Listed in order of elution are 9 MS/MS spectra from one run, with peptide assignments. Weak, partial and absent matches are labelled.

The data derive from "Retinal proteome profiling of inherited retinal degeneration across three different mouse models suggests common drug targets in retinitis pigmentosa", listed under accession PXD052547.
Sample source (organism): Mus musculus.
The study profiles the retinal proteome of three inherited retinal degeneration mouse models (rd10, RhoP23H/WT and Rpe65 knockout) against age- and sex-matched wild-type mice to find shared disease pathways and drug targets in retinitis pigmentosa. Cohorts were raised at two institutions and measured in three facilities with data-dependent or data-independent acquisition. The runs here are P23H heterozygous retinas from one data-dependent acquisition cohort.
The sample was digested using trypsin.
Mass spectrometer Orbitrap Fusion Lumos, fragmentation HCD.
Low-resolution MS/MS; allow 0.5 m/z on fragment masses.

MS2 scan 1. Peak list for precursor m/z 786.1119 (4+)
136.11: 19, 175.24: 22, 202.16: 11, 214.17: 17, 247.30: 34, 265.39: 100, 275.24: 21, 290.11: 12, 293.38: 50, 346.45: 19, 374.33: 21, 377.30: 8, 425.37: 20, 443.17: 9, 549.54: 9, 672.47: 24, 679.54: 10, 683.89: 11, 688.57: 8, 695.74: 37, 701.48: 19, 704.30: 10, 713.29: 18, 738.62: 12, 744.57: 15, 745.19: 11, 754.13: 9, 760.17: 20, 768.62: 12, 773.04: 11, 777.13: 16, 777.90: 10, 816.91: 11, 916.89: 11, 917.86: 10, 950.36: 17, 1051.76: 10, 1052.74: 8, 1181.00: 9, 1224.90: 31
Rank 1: EYVNSTSEESHDEDEIRPVQQQDLHR as its M+1 isotope
Chance of being right: 0.75
Annotation:
136.11 → immonium Y
175.24 → y1+
265.39 → a2+
275.24 → b2-H2O+
293.38 → b2+
374.33 → b3-H2O+
425.37 → y3+
672.47 → y16+++
695.74 → y11++ or y17-H2O+++
744.57 → y18+++
760.17 → y12++
950.36 → y24+++
1051.76 → y17++
1181.00 → y19++

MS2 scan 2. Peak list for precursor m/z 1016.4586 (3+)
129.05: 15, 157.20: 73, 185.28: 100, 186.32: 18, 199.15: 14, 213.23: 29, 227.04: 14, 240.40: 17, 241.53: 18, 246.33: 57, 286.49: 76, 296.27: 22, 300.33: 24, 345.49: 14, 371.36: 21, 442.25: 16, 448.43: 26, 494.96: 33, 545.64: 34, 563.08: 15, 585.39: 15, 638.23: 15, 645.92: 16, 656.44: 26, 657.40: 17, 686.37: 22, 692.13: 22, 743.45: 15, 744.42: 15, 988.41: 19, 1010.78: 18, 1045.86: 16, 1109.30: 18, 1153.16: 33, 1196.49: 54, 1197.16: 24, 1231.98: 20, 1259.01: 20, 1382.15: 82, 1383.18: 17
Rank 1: ALTPDSASSGAN[+0.9840]PESQEDAETPAKEDSDVK
Chance of being right: 0.40
Not ruled out: ALTPDSASSGANPESQ[+0.9840]EDAETPAKEDSDVK (prob. 0.20)
Annotation for the leading candidate:
157.20 → a2+
185.28 → b2+
246.33 → y2+
286.49 → b3+
448.43 → y4+
494.96 → y9++
545.64 → y10++
585.39 → b6+
656.44 → b7+
743.45 → b8+
988.41 → y18++ or y9+
1010.78 → prec-H2O+++
1045.86 → y19++
1153.16 → y22++
1196.49 → y23++
1231.98 → y24++

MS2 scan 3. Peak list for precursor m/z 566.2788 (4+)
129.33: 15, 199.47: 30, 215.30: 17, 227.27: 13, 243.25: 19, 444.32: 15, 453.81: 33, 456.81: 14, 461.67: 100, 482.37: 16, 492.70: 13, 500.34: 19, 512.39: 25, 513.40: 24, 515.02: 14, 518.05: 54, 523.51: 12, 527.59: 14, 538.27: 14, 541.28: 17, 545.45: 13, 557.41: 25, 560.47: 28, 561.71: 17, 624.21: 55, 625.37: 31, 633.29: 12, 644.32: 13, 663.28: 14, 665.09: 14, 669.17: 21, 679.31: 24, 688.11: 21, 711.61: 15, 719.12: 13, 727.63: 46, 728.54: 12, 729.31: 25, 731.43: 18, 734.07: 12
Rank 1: NPTEVQMSQLVLPC[+57.0215]HTNHR as its M+1 isotope
Chance of being right: 0.80
Annotation:
461.67 → y7++
518.05 → y8++
541.28 → b5+
624.21 → y10++
669.17 → b6+
688.11 → y11++
731.43 → y12++

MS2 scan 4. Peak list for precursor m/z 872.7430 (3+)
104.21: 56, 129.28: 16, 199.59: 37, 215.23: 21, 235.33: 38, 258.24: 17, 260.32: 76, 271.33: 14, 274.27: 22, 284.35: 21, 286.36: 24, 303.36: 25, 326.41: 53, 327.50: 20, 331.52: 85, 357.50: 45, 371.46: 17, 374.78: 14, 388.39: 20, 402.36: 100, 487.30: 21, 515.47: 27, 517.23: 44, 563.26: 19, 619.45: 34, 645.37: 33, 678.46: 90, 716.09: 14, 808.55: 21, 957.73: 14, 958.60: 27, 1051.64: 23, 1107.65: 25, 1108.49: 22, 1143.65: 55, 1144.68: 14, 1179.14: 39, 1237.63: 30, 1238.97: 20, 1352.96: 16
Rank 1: AGMAAIADPHSQ[+0.9840]LDPNSMYQELQK
Chance of being right: 0.70
Not ruled out: AGMAAIADPHSQLDPN[+0.9840]SMYQELQK (prob. 0.10)
Annotation for the leading candidate:
104.21 → immonium M
129.28 → b2+ or y1-H2O+
258.24 → y2-NH3+ or b6++
260.32 → b3+
303.36 → a4+
331.52 → b4+
371.46 → y3-NH3+
388.39 → y3+
402.36 → b5+
515.47 → b6+
517.23 → y4+
619.45 → y10++
645.37 → y5+
808.55 → y6+
958.60 → y16++
1051.64 → y18++
1143.65 → y20++
1179.14 → y21++
1237.63 → y10+
1352.96 → y11+

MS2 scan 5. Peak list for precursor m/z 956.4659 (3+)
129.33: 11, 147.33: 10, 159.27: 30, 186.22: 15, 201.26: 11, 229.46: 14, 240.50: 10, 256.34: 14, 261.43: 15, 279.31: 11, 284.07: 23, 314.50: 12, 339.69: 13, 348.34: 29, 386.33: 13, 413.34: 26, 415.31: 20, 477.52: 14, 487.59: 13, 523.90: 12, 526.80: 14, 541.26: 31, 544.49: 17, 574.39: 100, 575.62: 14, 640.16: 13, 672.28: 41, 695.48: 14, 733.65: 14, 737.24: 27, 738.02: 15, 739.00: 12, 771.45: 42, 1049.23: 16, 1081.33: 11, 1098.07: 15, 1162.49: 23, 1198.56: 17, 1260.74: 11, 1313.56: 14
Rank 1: MPWEQVQGQLPALQDTGHLYPESGGK as its M+1 isotope
Chance of being right: 0.60
Not ruled out: MPWEQVQGQ[+0.9840]LPALQDTGHLYPESGGK (prob. 0.15); MPWEQVQ[+0.9840]GQLPALQDTGHLYPESGGK (prob. 0.10); MPWEQVQGQLPALQ[+0.9840]DTGHLYPESGGK (prob. 0.05)
Annotation for the leading candidate:
129.33 → y1-H2O+
147.33 → y1+
159.27 → immonium W
186.22 → y2-H2O+
201.26 → a2+
229.46 → b2+
261.43 → y3+
348.34 → y4+
386.33 → b6++
415.31 → b3+
477.52 → y5+
544.49 → b4+
574.39 → y6+
672.28 → b5+
737.24 → y7+
771.45 → b6+
1098.07 → y21++
1162.49 → y22++
1260.74 → y12+

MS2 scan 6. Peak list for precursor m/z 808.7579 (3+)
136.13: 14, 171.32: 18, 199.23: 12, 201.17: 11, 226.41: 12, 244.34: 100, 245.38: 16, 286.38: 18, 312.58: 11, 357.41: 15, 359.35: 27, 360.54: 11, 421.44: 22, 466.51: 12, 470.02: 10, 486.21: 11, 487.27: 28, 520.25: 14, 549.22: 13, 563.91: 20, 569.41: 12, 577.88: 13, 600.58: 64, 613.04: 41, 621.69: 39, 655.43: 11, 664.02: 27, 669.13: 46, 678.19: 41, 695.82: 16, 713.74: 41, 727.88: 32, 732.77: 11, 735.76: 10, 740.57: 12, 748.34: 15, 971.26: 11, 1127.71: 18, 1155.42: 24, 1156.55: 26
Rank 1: IGDYVQQHGGVSLVEQLLQDPK as its M+1 isotope
Chance of being right: 0.50
Not ruled out: IGDYVQQ[+0.9840]HGGVSLVEQLLQDPK (prob. 0.15); IGDYVQ[+0.9840]QHGGVSLVEQLLQDPK (prob. 0.15)
Annotation for the leading candidate:
136.13 → immonium Y
171.32 → b2+
226.41 → y2-H2O+
244.34 → y2+
286.38 → b3+
357.41 → y6++
359.35 → y3+
421.44 → y7++ or a4+
486.21 → y8++
487.27 → y4+
600.58 → y5+
621.69 → b12++
669.13 → b13-H2O++
678.19 → b13++
713.74 → y6+ or y13++

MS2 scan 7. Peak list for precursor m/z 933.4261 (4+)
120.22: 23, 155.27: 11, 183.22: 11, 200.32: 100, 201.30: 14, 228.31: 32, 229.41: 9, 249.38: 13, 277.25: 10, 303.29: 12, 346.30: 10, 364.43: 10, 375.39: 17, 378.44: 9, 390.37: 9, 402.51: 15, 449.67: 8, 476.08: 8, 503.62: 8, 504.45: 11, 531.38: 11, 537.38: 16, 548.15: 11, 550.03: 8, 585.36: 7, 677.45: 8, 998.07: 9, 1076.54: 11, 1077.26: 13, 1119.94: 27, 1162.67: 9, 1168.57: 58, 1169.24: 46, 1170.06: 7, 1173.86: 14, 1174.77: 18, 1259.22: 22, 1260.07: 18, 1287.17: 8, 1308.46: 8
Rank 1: NIFESFVDYVAVEQLDGDNKYDAGEHGLQ[+0.9840]EAEK
Chance of being right: 0.35
Not ruled out: NIFESFVDYVAVEQLDGDN[+0.9840]KYDAGEHGLQEAEK (prob. 0.25); NIFESFVDYVAVEQ[+0.9840]LDGDNKYDAGEHGLQEAEK (prob. 0.15)
Annotation for the leading candidate:
120.22 → immonium F
200.32 → a2+
228.31 → b2+
303.29 → y5++
375.39 → b3+
504.45 → b4+
550.03 → y10++
585.36 → y11++
1119.94 → y30+++
1168.57 → y31+++
1259.22 → y23++
1308.46 → b23-H2O++ or y24++

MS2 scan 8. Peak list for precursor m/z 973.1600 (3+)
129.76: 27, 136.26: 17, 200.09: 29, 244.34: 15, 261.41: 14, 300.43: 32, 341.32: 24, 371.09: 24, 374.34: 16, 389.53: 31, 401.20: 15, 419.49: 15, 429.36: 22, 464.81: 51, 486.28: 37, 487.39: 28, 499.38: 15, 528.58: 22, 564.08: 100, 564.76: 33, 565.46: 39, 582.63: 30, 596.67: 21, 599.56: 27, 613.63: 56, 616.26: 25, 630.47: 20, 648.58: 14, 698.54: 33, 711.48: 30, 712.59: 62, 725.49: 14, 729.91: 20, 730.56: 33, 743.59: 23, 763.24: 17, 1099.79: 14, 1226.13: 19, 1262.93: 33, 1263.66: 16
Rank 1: HELDTFLAQAVSTQLYEPDQLQELK as its M+1 isotope
Chance of being right: 0.50
Annotation:
136.26 → immonium Y
389.53 → y3+
499.38 → y4-H2O+
528.58 → b9++
564.08 → b10++
596.67 → b5+
613.63 → b11++ or y5-NH3+
630.47 → y5+
698.54 → b13-H2O++
725.49 → b6-H2O+
743.59 → b6+
1099.79 → y9+
1262.93 → y10+

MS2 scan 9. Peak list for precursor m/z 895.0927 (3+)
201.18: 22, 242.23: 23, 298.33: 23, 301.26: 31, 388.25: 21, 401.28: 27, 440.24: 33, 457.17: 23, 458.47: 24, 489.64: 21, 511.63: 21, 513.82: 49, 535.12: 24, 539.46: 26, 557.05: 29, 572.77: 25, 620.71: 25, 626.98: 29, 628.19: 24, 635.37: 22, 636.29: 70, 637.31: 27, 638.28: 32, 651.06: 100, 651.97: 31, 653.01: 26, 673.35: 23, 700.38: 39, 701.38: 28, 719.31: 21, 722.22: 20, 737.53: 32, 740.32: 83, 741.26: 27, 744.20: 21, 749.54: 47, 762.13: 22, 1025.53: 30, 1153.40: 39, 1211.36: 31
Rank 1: LPSN[+0.9840]VDQSALSC[+57.0215]SLSADGMLTFSGPK
Chance of being right: 0.35
Not ruled out: LPSNVDQ[+0.9840]SALSC[+57.0215]SLSADGMLTFSGPK (prob. 0.25); LPSNVDQSALSC[+57.0215]SLSADGMLTFSGPK as its M+1 isotope (prob. 0.15)
Annotation for the leading candidate:
298.33 → b3+
301.26 → y3+
388.25 → y4+
457.17 → b9++
513.82 → b10++
535.12 → y5+
636.29 → y6+
637.31 → y6+ iso1
737.53 → b14++
749.54 → y7+
1211.36 → b24-H2O++